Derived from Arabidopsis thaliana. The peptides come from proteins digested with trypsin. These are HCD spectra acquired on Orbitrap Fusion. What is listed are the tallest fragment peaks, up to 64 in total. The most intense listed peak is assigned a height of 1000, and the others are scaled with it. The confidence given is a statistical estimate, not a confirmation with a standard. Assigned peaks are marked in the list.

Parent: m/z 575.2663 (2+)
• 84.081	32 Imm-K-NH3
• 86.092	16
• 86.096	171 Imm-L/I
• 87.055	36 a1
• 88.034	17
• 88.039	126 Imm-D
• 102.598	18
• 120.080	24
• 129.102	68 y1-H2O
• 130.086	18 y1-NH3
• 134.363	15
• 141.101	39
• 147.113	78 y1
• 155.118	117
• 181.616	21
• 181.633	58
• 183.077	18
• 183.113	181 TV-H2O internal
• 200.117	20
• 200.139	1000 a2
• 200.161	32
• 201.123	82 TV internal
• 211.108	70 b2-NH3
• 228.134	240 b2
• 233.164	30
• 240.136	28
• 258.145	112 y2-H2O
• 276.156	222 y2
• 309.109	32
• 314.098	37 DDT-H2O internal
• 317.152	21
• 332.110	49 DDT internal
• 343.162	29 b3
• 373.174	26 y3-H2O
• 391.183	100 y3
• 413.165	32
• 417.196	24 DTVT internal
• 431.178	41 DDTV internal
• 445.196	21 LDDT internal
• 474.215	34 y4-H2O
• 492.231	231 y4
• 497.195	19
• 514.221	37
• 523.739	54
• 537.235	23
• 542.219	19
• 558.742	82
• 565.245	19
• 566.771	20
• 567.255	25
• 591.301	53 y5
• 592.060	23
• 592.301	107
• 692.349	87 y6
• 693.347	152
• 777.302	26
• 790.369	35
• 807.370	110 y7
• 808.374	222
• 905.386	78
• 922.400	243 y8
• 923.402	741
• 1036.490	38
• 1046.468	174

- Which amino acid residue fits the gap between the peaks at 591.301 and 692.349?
  The interval measures 101.048 and matches threonine (T), residue mass 101.048.

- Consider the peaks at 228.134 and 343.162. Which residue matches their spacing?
  Observed 115.028, residue mass 115.027, matched to aspartate (D).

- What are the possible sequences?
  NLDDTVTDEK (prob. 99%)

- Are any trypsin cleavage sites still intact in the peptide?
  None were missed.

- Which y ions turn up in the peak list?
  y1, y2, y3, y4, y5, y6, y7 and y8.

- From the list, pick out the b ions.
  b2 and b3.

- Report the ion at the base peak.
  The identity of the m/z 200.139 peak is a2: the first 2 residues (NL), charge 1+, minus CO.